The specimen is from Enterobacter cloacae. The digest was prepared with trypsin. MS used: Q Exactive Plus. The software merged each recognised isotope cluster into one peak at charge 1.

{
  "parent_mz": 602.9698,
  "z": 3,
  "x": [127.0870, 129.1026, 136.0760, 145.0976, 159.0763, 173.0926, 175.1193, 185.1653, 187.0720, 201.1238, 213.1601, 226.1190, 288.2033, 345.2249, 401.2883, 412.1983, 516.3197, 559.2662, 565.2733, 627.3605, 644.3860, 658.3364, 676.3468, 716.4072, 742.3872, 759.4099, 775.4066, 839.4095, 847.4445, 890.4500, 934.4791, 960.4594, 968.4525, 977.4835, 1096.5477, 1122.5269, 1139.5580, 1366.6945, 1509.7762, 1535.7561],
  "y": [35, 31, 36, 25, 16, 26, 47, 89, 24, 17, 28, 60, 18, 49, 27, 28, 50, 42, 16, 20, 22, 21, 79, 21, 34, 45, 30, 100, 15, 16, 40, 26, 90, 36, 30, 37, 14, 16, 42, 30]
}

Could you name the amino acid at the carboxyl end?
Arginine (R).

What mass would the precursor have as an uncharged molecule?
Subtract 1.00728 from the m/z and multiply the result by 3: 1805.888 Da.

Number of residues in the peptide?
The peptide has 15 residues.

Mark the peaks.
516.3197,y4
345.2249,y3
175.1193,y1
759.4099,y6
559.2662,PQWF internal
977.4835,y8
742.3872,y6-NH3
412.1983,PQW internal
173.0926,b2
960.4594,y8-NH3
145.0976,a2
644.3860,y5
658.3364,PQWFV internal
627.3605,y5-NH3
288.2033,y2
890.4500,y7

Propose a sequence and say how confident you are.
ATPQWFVSMDQK(+43.01)GLR
ID confidence: 90%

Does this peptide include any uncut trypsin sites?
Count: 0.

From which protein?
Isoleucine--tRNA ligase (ileS, A0A7H8U9I7), residues 417 to 431.